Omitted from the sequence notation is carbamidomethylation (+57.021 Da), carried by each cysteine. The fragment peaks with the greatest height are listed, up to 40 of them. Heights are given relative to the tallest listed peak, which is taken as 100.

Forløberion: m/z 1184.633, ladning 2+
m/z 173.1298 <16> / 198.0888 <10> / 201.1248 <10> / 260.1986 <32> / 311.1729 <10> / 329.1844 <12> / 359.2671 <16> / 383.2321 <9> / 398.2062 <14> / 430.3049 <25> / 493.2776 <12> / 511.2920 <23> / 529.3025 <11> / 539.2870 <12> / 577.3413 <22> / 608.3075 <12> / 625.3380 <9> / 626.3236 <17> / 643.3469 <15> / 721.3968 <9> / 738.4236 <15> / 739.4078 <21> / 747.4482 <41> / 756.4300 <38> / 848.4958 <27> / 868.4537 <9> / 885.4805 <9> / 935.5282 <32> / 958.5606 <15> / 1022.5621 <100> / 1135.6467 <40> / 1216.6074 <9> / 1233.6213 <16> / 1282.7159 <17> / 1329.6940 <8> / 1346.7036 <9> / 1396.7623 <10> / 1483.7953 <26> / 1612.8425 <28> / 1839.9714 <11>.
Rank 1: SLQSLNIESNFISSTGLM[Oxidation]AVLK
Assignment confidence: 0.99
Next best: none found
Elemental formula: C103H174N26O35S; Calculated mass: 2367.2356 Da; Explained intensity: 89%; Bonds covered: 17 of 21; Order not shown by the fragments: S1-L2, S4-L5, G16-L17, L21-K22
Annotation:
  1022.5621 y10
  747.4482 y7
  1135.6467 y11
  756.4300 b7
  935.5282 y9
  260.1986 y2
  1612.8425 y15
  848.4958 y8
  1483.7953 y14
  430.3049 y4
  511.2920 b5-H2O
  577.3413 y5
  739.4078 b7-NH3
  1282.7159 y12
  626.3236 b6-NH3
  359.2671 y3
  1233.6213 b11
  173.1298 a2
  958.5606 y10-CH4SO
  643.3469 b6
  738.4236 b7-H2O
  398.2062 b4-H2O
  329.1844 b3
  529.3025 b5
  1839.9714 y17
  1396.7623 y13
  201.1248 b2
  311.1729 b3-H2O
  1346.7036 b12
  885.4805 b8
  625.3380 b6-H2O
  868.4537 b8-NH3

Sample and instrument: This one is from Homo sapiens. Protease for the digest: trypsin. MS2 fragmentation method: HCD.